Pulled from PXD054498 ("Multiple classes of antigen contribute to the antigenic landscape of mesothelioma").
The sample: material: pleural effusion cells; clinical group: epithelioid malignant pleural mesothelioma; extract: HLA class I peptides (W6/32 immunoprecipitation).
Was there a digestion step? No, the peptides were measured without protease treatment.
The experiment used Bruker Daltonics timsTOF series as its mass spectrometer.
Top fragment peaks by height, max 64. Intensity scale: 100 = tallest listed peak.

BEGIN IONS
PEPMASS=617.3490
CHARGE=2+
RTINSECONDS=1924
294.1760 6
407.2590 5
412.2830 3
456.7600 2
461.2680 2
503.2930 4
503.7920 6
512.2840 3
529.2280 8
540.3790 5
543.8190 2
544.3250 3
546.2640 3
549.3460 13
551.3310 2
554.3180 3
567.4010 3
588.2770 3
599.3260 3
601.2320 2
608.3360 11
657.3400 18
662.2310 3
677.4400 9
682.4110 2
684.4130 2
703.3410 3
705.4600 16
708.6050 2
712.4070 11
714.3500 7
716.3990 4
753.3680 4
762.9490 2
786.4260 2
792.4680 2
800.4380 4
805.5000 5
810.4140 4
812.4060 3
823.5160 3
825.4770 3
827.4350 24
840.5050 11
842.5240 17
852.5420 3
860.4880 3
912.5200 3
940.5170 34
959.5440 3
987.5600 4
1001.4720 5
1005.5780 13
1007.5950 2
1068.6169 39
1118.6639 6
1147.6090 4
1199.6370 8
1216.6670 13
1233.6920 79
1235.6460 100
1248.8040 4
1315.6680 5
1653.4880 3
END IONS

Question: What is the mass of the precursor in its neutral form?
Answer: 1232.683 Da [(m/z − 1.00728) × 2].

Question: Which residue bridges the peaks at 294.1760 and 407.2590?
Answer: A difference of 113.0830 is observed; it matches leucine or isoleucine (L/I), residue mass 113.0841.

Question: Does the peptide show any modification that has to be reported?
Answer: No reportable modification.

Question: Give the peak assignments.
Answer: 294.1760 y2; 407.2590 y3; 705.4600 y6; 842.5240 y7; 1005.5780 y8; 503.2930 y8^2; 1118.6639 y9; 714.3500 b6; 827.4350 b7; 940.5170 b8; 1068.6169 b9; 810.4140 b7-17; 912.5200 a8; 1233.6920 prec; 412.2830 internal KGLL

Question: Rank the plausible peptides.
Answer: DLYHKGLLKF (prob. 99%)

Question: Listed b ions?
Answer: b6, b7, b8 and b9.

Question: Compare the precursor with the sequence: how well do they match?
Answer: The error is -6.7 ppm relative to the theoretical m/z of 617.3531.